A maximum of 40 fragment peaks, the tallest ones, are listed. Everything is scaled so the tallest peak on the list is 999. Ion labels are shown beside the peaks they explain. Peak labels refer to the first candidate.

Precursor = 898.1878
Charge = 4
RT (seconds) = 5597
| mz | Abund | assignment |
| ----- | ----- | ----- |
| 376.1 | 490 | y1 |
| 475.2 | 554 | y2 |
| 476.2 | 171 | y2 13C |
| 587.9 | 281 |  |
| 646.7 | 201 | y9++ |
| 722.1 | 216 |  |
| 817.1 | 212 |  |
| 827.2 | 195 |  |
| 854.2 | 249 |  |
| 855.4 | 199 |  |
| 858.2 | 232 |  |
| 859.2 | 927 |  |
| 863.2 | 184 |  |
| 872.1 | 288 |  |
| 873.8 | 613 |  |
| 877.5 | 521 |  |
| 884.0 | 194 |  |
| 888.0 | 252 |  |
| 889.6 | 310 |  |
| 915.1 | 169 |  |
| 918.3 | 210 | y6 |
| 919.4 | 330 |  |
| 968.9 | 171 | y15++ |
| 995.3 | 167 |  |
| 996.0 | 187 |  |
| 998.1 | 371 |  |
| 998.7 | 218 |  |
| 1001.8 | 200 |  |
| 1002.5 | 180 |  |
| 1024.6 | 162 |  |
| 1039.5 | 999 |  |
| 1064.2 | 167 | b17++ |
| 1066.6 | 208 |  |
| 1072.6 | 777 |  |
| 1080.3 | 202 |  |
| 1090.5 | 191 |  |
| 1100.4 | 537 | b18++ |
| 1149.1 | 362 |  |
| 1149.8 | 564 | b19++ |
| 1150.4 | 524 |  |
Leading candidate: [TMT6plex]-IGLSNFDC[Carbamidomethyl]GTC[Carbamidomethyl]QAC[Carbamidomethyl]QGEAVNPYC[Carbamidomethyl]AVLVK[TMT6plex], probability 0.60

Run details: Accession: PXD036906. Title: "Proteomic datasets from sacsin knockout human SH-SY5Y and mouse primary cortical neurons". Taxon: Mus musculus. Digestion: trypsin. Fragmentation: CID. MS2 resolution: low (0.5 m/z tolerance).